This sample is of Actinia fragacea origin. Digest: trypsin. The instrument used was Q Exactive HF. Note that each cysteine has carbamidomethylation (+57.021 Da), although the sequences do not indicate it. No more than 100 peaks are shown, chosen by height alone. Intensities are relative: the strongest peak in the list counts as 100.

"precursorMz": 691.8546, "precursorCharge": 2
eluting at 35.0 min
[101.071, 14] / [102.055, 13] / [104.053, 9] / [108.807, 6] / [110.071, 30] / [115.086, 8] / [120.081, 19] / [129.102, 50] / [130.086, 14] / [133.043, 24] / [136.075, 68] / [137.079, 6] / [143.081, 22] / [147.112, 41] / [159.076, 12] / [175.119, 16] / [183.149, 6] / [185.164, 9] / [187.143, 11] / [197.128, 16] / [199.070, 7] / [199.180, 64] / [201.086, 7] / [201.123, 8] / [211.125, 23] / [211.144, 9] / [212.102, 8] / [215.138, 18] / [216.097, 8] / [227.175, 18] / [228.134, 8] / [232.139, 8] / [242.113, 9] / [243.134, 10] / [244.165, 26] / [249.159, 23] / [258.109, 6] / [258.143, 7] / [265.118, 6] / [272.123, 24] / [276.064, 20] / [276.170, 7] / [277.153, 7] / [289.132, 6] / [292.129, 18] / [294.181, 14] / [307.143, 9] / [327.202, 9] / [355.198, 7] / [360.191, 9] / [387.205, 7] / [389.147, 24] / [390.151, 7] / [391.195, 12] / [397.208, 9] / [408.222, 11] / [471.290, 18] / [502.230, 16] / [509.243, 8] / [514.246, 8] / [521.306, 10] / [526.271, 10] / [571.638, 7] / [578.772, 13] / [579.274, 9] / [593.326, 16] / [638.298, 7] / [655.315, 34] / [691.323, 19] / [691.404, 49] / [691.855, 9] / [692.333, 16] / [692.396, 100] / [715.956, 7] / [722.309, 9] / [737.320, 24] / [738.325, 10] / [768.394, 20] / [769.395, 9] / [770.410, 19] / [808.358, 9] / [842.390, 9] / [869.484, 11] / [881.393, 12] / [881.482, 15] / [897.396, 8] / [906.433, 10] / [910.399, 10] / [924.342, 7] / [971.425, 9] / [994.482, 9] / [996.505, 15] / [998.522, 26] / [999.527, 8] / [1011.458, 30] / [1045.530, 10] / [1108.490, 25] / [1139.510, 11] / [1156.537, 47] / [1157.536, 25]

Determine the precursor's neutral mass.
With 1.00728 as the proton mass, (m/z − 1.00728) × 2 = 1381.695 Da.

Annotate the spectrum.
101.071 immonium Q, 102.055 immonium E, 110.071 immonium H, 129.102 y1-H2O, 130.086 y1-NH3, 133.043 immonium C(cam), 147.112 y1, 199.180 a2, 227.175 b2, 387.205 b3, 389.147 int. ICD, 390.151 int. ICD M+1, 502.230 b4, 509.243 y4-NH3, 526.271 y4, 578.772 y9^2+, 579.274 y9^2+ M+1, 655.315 y5, 691.855 p^2+, 768.394 y6, 769.395 y6 M+1, 881.482 y7, 996.505 y8, 1139.510 y9-NH3, 1156.537 y9, 1157.536 y9 M+1

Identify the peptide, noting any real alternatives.
#1 IICDLIEQNHK [90%]

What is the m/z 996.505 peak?
The ion observed at m/z 996.505 is y8. It represents the last 8 residues (DLIEQNHK), charge 1+.

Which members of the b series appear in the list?
b2, b3 and b4.

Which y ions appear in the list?
y1, y4, y5, y6, y7, y8 and y9.